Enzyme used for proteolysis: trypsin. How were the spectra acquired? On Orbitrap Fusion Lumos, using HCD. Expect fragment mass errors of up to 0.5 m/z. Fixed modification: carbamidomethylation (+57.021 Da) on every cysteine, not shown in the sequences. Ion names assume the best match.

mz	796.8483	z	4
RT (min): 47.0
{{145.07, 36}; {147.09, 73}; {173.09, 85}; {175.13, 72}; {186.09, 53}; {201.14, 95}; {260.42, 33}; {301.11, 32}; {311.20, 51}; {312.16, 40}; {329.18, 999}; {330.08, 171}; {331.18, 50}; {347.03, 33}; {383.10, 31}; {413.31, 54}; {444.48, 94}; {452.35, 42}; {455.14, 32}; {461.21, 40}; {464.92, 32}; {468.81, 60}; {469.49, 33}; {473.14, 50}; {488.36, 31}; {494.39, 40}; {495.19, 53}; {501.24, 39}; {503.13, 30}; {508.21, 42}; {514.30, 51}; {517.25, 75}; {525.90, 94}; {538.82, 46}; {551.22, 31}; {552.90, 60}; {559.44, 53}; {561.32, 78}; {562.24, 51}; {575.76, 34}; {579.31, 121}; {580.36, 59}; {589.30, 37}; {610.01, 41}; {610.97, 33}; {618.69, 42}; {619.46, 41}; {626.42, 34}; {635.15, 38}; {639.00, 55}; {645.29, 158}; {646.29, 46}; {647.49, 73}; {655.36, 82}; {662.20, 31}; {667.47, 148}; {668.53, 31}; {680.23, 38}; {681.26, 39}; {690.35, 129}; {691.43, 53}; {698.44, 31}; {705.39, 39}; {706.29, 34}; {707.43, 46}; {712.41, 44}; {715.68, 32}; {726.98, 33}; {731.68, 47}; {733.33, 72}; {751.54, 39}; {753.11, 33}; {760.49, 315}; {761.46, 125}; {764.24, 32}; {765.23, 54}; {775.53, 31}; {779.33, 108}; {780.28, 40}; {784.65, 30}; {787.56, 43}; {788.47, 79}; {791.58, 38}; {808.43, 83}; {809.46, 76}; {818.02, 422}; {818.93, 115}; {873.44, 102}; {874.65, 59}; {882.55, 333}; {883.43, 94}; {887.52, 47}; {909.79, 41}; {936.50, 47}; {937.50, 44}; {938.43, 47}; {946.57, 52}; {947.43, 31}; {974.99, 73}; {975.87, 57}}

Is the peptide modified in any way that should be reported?
No.

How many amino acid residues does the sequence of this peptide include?
30 amino acid residues.

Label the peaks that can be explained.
{"a2": 173.09, "y1": 175.13, "b2": 201.14, "y3": 329.18, "y5": 501.24, "b9^2+": 525.90, "b5": 579.31, "b5 isotope": 580.36, "y7": 645.29, "y7 isotope": 646.29, "y13^2+": 667.47, "y15^2+": 760.49, "b7": 808.43, "y16^2+": 818.02, "y17-H2O^2+": 873.44, "y17^2+": 882.55, "b8": 936.50}

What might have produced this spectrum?
#1 LSLQHTQQNADGQEDGESERNSDGSGDPGR, 99%

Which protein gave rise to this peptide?
Carboxyl-terminal PDZ ligand of neuronal nitric oxide synthase protein (Nos1ap, Q9D3A8), residues 166 to 195.